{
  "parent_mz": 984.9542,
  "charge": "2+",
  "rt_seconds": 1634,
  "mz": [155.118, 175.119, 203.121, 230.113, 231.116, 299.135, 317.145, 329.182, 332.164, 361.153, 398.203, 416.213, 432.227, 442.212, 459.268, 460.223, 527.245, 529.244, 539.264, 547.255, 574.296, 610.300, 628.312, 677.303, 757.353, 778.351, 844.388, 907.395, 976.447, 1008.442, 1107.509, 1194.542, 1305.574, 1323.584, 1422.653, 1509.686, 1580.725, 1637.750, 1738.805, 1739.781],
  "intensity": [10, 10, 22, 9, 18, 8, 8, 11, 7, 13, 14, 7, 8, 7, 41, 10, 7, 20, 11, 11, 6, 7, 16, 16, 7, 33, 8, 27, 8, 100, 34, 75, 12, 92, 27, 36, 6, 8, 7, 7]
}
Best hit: VMTGASVESVTETCDGQVR
P(correct): 99%
Next best: n/a
Formula: C78H133N23O32S2
Theoretical neutral mass: 1967.8928 Da
Precursor mass error: +0.5 ppm
Matched intensity: 90%
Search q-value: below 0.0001
Protein match: Dihydrolipoyl dehydrogenase (Amuc_1689, B2UM63)
Protein's organism: Akkermansia muciniphila
Observed mass: 1967.894 Da
Order taken from the database: V1-M2, G16-V18
Explained peaks: 175.119 is y1 | 203.121 is a2 | 230.113 is internal-TGA | 231.116 is b2 | 317.145 is internal-TGAS | 332.164 is b3 | 361.153 is internal-MTGA | 432.227 is a5 | 442.212 is b5-18 | 459.268 is y4 | 460.223 is b5 | 529.244 is b6-18 | 547.255 is b6 | 574.296 is y5 | 628.312 is b7-18 | 677.303 is y6 | 757.353 is b8-18 | 778.351 is y7 | 844.388 is b9-18 | 907.395 is y8 | 976.447 is prec-17^2+ | 1008.442 is y9 | 1107.509 is y10 | 1194.542 is y11 | 1305.574 is y12-18 | 1323.584 is y12 | 1422.653 is y13 | 1509.686 is y14 | 1580.725 is y15 | 1637.750 is y16 | 1738.805 is y17

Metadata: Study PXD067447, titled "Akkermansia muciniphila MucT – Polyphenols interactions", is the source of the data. The sample under study is from Akkermansia muciniphila ATCC BAA-835. Experimental condition: strain: MucT (ATCC BAA-835); material: cells; medium: basal medium; treatment: vehicle control; time: 21 h. Protease: trypsin. Peptides were fragmented with HCD and the spectra were recorded on Orbitrap Exploris 480.